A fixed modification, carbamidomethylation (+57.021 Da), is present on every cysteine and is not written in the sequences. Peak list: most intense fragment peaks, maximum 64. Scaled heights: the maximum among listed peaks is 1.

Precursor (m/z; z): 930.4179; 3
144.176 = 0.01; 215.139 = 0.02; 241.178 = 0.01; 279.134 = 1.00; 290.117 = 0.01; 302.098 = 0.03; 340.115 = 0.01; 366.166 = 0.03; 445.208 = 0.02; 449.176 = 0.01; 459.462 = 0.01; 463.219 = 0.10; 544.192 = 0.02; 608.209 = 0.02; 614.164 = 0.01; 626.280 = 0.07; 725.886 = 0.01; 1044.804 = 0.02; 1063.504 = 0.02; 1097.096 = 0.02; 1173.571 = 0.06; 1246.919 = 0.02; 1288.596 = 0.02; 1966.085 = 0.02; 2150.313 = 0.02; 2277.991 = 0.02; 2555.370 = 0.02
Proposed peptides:
* DGEAGMTLTYDPTTAALHNGFYPSPY (tentative)
Annotation: int(TL) (215.14) | y2 (279.13) | int(GMT) (290.12) | b3 (302.10) | y3 (366.17) | y4-H2O (445.21) | y4 (463.22) | y5 (626.28)

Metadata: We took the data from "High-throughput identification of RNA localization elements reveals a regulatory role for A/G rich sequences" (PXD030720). The material is from Mus musculus. Conditions of this sample: material: RNA pull-down eluate from differentiated neuronal cell lysate; extract: desthiobiotinylated RNA affinity purification. Protein cleavage by trypsin. Source instrument: Q Exactive HF. The software merged each recognised isotope cluster into one peak at charge 1.